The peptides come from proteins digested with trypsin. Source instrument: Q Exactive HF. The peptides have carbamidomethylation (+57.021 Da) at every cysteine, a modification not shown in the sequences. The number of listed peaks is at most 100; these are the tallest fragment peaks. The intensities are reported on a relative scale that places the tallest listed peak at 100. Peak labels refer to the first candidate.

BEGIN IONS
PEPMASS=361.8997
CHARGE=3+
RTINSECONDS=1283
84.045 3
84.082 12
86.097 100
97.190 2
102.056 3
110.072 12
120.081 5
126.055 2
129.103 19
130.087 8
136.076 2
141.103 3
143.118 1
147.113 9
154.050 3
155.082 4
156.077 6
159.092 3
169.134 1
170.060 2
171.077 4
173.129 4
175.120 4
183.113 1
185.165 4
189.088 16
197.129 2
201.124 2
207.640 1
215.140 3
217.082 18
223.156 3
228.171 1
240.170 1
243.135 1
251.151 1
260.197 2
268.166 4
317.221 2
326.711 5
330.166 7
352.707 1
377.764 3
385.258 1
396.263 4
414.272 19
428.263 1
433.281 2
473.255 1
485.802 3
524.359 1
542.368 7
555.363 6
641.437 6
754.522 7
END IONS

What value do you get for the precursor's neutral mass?
1082.677 Da, from (m/z − 1.00728) × 3.

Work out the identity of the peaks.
[(84.045, "E-H2O immonium"), (84.082, "K-NH3 immonium"), (86.097, "L/I immonium"), (102.056, "E immonium"), (129.103, "y1-H2O"), (130.087, "y1-NH3"), (147.113, "y1"), (155.082, "internal-PG"), (173.129, "a2"), (183.113, "b2-H2O"), (189.088, "internal-SE-CO"), (201.124, "b2"), (207.640, "y4^2"), (215.140, "internal-EL-CO"), (217.082, "internal-SE"), (228.171, "internal-VK"), (243.135, "internal-EL"), (260.197, "y2"), (268.166, "internal-PGI"), (317.221, "y3"), (330.166, "b3"), (377.764, "y7^2"), (396.263, "y4-H2O"), (414.272, "y4"), (433.281, "y8-H2O^2"), (485.802, "y9^2"), (542.368, "y5"), (641.437, "y6"), (754.522, "y7")]

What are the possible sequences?
ISELVKPGIK (almost certain, 99%)

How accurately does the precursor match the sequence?
Error in ppm: +6.7 (calculated m/z 361.8973).

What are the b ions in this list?
b2 and b3.

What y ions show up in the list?
y1, y2, y3, y4, y5, y6, y7 and y9.

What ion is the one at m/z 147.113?
The m/z 147.113 peak is y1, meaning the last residue (K), charge 1+.